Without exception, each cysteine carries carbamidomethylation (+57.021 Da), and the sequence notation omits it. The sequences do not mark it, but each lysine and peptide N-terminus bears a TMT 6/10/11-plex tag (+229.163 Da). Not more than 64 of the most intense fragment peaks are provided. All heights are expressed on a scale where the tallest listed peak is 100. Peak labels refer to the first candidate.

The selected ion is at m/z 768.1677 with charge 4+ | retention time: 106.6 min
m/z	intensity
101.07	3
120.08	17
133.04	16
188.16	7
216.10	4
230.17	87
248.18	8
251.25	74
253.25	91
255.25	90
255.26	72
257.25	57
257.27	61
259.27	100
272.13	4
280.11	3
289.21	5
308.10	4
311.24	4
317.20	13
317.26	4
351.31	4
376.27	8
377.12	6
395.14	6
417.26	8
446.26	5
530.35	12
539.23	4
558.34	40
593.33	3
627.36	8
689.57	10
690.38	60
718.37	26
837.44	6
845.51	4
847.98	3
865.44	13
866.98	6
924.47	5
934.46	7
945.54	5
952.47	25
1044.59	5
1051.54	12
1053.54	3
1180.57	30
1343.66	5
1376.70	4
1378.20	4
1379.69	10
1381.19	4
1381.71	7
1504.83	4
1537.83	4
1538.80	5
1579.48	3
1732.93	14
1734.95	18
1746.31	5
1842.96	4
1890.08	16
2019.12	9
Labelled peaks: y(1) +K (376.27); y(3) +GC (593.33); y(4) +P (690.38); y(10) (1890.08); y(10)++ (945.54); y(11) +E (2019.12); b(1) +S (317.20); b(3) +QI (558.34); b(4) +C (718.37); b(5) +F (865.44); b(6) +S (952.47); b(7) +V (1051.54); b(8) +E (1180.57); b(10) +PV (1376.70); b(6)-H2O (934.46); a(1) (289.21); a(2) (417.26); a(3) (530.35); a(5) (837.44); a(6) (924.47); CFS-H2O internal (377.12); CFS internal (395.14); Q immonium (101.07); F immonium (120.08); C(cam) immonium (133.04); intact tag (230.17)
First choice: SQICFSVEPVKECKPGCK
Probability: 0.99
Runners-up: none
Calculated monoisotopic mass: 3068.6632 Da | Error: -7.0 ppm | Share of listed intensity explained: 38% | Cleavages seen: 11 of 17 | Species: Mytilus galloprovincialis | Order taken from the database: Q2-I3, P9-V10, K11-K14, G16-C17

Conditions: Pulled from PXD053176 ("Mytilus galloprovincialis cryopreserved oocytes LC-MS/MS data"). The sample was taken from Mytilus galloprovincialis. The sample: material: oocytes; multiplexed conditions: seawater control, DMSO 1.5 M, ethylene glycol 1.5 M, each cryoprotectant with flash freezing or monitored slow freezing; fraction: 7. Protease used: trypsin. Spectrometer: LTQ Orbitrap Elite.